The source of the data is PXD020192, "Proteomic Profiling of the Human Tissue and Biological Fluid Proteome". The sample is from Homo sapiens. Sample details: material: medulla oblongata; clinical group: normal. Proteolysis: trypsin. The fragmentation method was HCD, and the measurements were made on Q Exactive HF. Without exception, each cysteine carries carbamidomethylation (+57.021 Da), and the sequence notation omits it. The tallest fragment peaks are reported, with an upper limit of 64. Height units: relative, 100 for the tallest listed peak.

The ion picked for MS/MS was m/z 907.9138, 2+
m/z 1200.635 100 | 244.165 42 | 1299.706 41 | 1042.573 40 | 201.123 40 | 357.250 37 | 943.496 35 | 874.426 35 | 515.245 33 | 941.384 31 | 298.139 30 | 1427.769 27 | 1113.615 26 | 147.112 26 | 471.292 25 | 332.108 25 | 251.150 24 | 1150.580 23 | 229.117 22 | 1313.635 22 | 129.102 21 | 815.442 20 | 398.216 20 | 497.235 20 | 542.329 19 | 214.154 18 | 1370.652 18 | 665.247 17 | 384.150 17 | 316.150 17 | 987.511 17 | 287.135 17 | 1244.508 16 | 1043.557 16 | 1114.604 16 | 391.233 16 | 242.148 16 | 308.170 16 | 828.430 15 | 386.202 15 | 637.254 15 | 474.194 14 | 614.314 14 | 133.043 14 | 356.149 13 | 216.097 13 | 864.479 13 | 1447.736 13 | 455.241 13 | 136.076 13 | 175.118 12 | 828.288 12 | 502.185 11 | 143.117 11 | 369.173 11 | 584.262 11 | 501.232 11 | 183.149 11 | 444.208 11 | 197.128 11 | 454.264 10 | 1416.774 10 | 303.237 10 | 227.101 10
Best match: GFCHYYLPEEQFPK (confidence 0.99)
Mods: only the fixed ones | Chemical formula: C86H115N19O23S | Theoretical neutral mass: 1813.8134 Da | Mass error: -0.2 ppm | Explained intensity: 22% | Bond coverage: 7 of 13 | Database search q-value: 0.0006 | Protein match: Sodium/potassium-transporting ATPase subunit alpha-3 (ATP1A3, P13637) | Species: Homo sapiens | Order taken from the database: G1-H4, P8-Q11
Fragment annotation:
m/z 147.112: y1
m/z 244.165: y2
m/z 391.233: y3
m/z 874.426: y7
m/z 987.511: y8
m/z 1150.580: y9
m/z 1313.635: y10
m/z 502.185: b4
m/z 665.247: b5
m/z 129.102: y1-H2O
m/z 474.194: a4
m/z 637.254: a5
m/z 133.043: C(cam) immonium
m/z 136.076: Y immonium